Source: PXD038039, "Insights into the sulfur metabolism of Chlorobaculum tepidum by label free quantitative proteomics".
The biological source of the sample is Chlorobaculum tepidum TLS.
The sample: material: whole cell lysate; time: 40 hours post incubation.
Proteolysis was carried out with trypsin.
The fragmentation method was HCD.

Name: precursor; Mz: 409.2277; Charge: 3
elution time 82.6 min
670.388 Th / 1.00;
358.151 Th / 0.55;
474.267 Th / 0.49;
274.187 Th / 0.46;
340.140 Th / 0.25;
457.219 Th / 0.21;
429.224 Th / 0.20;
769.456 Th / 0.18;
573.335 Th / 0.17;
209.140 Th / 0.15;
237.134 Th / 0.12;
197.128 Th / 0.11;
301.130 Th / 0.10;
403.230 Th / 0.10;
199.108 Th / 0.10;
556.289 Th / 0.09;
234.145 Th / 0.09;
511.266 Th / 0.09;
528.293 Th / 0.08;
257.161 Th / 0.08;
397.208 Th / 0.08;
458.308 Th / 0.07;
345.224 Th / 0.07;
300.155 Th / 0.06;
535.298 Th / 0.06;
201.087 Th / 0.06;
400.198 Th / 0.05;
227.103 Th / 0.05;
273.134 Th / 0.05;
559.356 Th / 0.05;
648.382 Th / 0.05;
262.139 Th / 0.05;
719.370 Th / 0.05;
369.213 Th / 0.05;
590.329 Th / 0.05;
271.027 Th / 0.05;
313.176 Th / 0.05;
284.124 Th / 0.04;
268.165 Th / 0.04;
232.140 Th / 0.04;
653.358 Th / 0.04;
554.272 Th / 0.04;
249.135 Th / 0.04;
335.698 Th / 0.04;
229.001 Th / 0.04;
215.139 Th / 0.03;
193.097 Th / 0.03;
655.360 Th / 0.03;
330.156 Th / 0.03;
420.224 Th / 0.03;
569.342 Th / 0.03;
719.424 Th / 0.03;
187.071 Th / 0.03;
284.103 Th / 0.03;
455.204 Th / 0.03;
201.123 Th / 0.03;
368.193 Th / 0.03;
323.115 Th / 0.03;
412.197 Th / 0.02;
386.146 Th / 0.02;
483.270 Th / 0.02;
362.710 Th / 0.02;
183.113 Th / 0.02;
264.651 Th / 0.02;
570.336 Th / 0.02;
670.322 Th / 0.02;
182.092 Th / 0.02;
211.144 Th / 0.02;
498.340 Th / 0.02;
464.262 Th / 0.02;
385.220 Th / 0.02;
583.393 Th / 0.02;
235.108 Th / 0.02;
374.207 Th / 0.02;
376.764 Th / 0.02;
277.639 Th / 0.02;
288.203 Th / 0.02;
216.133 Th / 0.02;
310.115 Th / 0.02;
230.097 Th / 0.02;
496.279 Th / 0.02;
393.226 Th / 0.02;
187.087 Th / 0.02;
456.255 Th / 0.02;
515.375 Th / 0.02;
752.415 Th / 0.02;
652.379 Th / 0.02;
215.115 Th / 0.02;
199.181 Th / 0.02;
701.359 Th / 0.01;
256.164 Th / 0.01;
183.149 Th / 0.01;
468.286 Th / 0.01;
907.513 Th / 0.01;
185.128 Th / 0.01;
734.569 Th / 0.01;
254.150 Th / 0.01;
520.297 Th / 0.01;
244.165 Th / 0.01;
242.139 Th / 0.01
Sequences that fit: {"VGYHVPVAEVR": "firm"}
Modified residues: none
Molecular formula: C56H88N16O15
Calculated monoisotopic mass: 1224.6615 Da
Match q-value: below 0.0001
Protein: Mechanosensitive ion channel MscS domain-containing protein (CT1897, Q8KB92)
Residues: 260-270
Peak labels:
| m/z | ion |
|---|---|
| 670.388 | y6 |
| 358.151 | internal-GYH |
| 474.267 | y4 |
| 274.187 | y2 |
| 457.219 | b4 |
| 429.224 | a4 |
| 769.456 | y7 |
| 573.335 | y5 |
| 209.140 | internal-HV-CO |
| 237.134 | internal-HV |
| 197.128 | internal-VP |
| 301.130 | internal-YH |
| 403.230 | y3 |
| 556.289 | b5 |
| 528.293 | a5 |
| 257.161 | y2-NH3 |
| 397.208 | internal-PVAE |
| 300.155 | internal-VAE |
| 535.298 | y9^2+ |
| 201.087 | internal-AE |
| 400.198 | internal-YHV |
| 273.134 | internal-YH-CO |
| 268.165 | internal-PVA |
| 653.358 | y6-NH3 |
| 335.698 | y6^2+ |
| 385.220 | y3-H2O |
| 496.279 | internal-PVAEV |
| 456.255 | y4-H2O |
| 752.415 | b7 |
| 652.379 | y6-H2O |